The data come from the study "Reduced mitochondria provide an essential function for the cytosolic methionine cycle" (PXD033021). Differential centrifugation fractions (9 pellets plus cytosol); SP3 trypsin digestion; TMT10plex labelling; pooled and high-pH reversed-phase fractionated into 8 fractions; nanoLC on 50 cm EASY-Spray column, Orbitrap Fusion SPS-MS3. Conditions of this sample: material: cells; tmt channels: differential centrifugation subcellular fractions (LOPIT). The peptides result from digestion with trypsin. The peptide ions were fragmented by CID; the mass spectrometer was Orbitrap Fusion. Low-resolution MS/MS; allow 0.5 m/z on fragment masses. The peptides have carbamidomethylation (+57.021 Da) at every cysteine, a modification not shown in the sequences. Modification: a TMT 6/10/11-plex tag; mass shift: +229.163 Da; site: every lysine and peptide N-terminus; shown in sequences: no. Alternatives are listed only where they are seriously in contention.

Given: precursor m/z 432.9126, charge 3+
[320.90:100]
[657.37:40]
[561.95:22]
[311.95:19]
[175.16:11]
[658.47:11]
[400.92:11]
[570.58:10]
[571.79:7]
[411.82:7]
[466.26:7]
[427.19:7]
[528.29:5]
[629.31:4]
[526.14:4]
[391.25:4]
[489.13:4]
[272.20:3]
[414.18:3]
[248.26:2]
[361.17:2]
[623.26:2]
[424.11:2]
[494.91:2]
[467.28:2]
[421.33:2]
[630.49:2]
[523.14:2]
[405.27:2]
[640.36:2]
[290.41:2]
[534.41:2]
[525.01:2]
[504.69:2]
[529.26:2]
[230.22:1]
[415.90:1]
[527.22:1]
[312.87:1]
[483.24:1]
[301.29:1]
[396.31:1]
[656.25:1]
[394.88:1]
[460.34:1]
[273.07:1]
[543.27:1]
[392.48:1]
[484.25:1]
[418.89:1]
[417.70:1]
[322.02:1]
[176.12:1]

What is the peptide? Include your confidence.
* ALNEPPRDR, probability 0.99

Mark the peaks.
175.16	y1
311.95	y5-H2O²⁺
320.90	y5²⁺
414.18	b2
528.29	b3
529.26	b3 iso1
561.95	b8²⁺
623.26	y5-NH3
657.37	b4
658.47	b4 iso1